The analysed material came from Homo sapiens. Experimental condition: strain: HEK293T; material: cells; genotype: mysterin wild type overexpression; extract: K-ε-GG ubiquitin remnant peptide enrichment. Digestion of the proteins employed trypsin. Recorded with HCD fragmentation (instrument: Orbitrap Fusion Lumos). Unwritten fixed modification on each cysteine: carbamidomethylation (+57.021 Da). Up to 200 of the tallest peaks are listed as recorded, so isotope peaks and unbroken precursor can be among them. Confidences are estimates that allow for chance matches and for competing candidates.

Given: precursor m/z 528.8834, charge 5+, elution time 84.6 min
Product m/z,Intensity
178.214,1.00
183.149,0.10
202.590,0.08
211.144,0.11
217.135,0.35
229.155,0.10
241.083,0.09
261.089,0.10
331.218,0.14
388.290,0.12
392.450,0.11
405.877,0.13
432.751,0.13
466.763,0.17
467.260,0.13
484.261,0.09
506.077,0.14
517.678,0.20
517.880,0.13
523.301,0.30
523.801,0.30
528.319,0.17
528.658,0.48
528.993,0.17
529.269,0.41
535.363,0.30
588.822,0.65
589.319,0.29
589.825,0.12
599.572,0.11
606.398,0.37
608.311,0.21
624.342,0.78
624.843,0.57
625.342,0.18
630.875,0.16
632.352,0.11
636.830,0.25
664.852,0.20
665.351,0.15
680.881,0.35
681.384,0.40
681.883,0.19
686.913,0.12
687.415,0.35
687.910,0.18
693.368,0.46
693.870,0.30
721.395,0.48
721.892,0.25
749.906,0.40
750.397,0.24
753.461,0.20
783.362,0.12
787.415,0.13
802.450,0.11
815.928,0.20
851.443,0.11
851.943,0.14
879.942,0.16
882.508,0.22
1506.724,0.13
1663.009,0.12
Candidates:
  GK(+114.04)VLHEEHVELLMEEFAFLKK [high, 90%]
Chemical formula: C121H190N30O34S; Precursor mass error: +0.9 ppm; Explained intensity: 22%; Cleavages seen: 9 of 20; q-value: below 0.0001; Organism: Homo sapiens; Measured neutral mass: 2639.381 Da; Order taken from the database: G1-H5, E6-E10, M13-E14, L19-K21
Annotation: 693.37: b11^2+, 749.91: b12^2+, 606.40: y5, 217.14: b5^3+, 693.87: b11^2+ 13C, 535.36: y4, 636.83: b10^2+, 882.51: y7, 753.46: y6, 879.94: b14^2+, 432.75: y7-18^2+, 388.29: y3, 632.35: b5-17